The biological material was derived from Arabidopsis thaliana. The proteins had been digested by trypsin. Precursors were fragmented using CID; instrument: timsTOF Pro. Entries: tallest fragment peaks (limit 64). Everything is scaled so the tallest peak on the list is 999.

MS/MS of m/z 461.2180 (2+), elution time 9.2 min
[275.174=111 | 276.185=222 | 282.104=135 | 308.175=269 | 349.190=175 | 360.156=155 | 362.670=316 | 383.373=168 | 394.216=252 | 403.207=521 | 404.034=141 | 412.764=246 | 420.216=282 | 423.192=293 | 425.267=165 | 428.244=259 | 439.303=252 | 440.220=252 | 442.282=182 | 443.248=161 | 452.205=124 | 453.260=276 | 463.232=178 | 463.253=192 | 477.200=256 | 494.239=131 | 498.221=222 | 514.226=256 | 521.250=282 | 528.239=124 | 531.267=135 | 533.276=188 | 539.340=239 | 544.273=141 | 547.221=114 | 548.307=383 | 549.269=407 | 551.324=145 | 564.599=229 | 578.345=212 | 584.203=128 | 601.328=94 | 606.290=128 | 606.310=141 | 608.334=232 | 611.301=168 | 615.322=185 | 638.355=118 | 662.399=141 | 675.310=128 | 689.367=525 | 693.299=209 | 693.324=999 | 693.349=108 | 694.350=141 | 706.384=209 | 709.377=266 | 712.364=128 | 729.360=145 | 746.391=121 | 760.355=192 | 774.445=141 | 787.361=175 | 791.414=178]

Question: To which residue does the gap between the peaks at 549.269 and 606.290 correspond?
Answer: The residue matching the gap of 57.021 is glycine (G), residue mass 57.021.

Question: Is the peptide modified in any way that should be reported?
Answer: No, none to report.

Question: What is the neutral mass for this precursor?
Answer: Using (m/z − 1.00728) × 2, the mass is 920.421 Da.

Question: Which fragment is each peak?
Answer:
- 349.190: y3 +SSR
- 549.269: y5 +EA
- 606.290: y6 +G
- 693.324: y7 +S
- 675.310: y7-H2O

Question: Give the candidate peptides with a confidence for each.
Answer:
  DLSGEASSR	99%

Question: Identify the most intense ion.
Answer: Peak m/z 693.324 -> y7: the last 7 residues (SGEASSR), charge 1+.

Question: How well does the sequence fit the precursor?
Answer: m/z (calc) = 461.2172; error = +1.6 ppm.

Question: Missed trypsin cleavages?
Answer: Zero.

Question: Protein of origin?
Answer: Serine/threonine-protein kinase TOR (TOR, Q9FR53), residues 72 to 80 (shared; other genes: 2).